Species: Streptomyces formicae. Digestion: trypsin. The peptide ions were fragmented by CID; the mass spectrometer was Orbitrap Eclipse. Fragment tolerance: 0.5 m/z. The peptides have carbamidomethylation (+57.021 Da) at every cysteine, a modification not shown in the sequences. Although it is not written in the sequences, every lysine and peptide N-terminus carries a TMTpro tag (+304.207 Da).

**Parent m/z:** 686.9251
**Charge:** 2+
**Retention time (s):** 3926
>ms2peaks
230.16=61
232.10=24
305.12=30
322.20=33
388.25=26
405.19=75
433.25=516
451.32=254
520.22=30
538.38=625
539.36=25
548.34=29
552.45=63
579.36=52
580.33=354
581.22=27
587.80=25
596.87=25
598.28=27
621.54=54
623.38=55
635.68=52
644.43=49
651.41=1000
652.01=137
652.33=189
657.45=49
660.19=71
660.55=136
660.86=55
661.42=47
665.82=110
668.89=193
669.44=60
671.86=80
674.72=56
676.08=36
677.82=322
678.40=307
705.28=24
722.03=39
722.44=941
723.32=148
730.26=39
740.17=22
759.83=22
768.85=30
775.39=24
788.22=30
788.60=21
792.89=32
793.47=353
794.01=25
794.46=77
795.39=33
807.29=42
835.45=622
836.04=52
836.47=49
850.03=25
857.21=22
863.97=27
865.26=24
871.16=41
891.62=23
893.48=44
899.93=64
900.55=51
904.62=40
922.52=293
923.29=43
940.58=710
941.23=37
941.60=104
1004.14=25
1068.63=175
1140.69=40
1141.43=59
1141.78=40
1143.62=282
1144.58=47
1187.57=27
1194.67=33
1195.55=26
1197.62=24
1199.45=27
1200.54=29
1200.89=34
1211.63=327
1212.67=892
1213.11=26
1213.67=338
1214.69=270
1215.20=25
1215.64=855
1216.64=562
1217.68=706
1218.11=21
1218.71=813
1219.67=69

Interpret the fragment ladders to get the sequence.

A neutral mass of 1371.836 Da follows from the precursor at m/z 686.9251 with charge 2+.

Here is the y series, read from the C-terminus and starting from water plus a proton (19.018):
y1 451.32: +432.30 = K(+304.21)
y2 538.38: +87.06 = S
y4 722.44: +184.06 = maybe A + L/I, or P + S; order not shown
y5 793.47: +71.03 = A
y6 940.58: +147.11 = F
Beyond the last y ion, up to the whole peptide (MH+): 432.26 = Q with the terminal +304.21

b series, N-terminal end first, starting from the mass of a proton (1.007):
b1 433.25: +432.24 = Q with the terminal +304.21
b2 580.33: +147.08 = F
b ion 835.45: +255.12 = maybe R + V; order not shown
b ion 922.52: +87.07 = S
The last b ion falls 432.31 short of MH+ minus water, which corresponds to K(+304.21)

Sequence with mass gaps: QFA[gap 184.06]SK.

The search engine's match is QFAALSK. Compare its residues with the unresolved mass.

- AL: calculated 184.121, observed 184.06
Its calculated mass is 1371.837 Da, and the precursor gives 1371.836.

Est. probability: 0.99
Assigned peaks: a1 at 405.19, b1 at 433.25, y1 at 451.32, y2 at 538.38, y2 M+1 at 539.36, b2 at 580.33, b2 M+1 at 581.22, a3 at 623.38, y3 or b3 at 651.41, prec-H2O^2+ at 677.82, y4 at 722.44, y4 M+1 at 723.32, y5 at 793.47, b5 at 835.45, b6 at 922.52, y6 at 940.58